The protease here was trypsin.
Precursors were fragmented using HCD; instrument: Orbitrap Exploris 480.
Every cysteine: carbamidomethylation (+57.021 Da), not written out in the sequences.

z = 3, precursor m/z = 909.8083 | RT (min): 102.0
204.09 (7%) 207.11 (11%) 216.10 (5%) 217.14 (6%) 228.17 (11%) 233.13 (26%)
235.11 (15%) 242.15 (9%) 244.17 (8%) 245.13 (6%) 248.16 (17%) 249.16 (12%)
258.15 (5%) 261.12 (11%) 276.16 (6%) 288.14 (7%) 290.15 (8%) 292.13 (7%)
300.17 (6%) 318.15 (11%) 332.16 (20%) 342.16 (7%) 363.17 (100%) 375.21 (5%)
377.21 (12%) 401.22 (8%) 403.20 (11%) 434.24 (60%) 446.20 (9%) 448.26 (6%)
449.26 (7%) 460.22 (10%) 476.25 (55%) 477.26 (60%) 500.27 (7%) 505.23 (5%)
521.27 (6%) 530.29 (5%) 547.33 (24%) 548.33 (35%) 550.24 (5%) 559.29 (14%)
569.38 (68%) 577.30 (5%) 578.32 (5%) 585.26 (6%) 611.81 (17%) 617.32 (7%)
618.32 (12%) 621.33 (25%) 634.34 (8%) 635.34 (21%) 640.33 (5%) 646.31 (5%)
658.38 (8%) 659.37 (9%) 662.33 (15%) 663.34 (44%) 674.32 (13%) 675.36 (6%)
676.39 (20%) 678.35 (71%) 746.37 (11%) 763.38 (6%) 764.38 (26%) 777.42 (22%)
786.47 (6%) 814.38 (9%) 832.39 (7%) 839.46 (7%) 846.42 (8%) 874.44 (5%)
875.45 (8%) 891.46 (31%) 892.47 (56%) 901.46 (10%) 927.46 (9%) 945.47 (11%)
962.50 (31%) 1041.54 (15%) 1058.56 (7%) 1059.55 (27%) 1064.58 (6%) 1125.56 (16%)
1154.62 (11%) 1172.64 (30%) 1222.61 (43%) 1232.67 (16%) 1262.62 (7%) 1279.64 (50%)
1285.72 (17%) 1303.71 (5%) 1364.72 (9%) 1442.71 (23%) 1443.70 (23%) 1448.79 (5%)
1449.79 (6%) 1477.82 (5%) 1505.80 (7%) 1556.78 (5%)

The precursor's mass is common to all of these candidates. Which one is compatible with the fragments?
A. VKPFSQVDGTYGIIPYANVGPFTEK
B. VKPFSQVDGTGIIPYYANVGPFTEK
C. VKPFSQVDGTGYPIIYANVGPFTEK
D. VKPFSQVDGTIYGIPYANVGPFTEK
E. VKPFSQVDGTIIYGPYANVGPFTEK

Selected: E, VKPFSQVDGTIIYGPYANVGPFTEK. Matching the b and y ions to the spectrum gives 17 for A, 11 for B, 14 for C, 15 for D and 19 for E.

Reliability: 99%
Fragment ions:
m/z 228.17: b2+
m/z 258.15: y2-H2O+
m/z 276.16: y2+
m/z 318.15: internal YGP
m/z 332.16: internal PFS
m/z 363.17: internal FSQ
m/z 377.21: y3+
m/z 403.20: internal GPFT
m/z 460.22: internal PFSQ
m/z 521.27: b10-H2O++
m/z 559.29: internal PFSQV
m/z 611.81: y11++
m/z 621.33: y5+
m/z 640.33: y12++
m/z 674.32: internal PFSQVD
m/z 678.35: y6+
m/z 777.42: y7+
m/z 874.44: y8-NH3+
m/z 891.46: y8+
m/z 945.47: y9-NH3+
m/z 962.50: y9+
m/z 1041.54: b10-H2O+
m/z 1059.55: b10+
m/z 1125.56: y10+
m/z 1154.62: b11-H2O+
m/z 1172.64: b11+
m/z 1222.61: y11+
m/z 1262.62: y12-NH3+
m/z 1279.64: y12+
m/z 1285.72: b12+
m/z 1442.71: y13+
m/z 1443.70: y13+ isotope
m/z 1448.79: b13+
m/z 1449.79: b13+ isotope
m/z 1505.80: b14+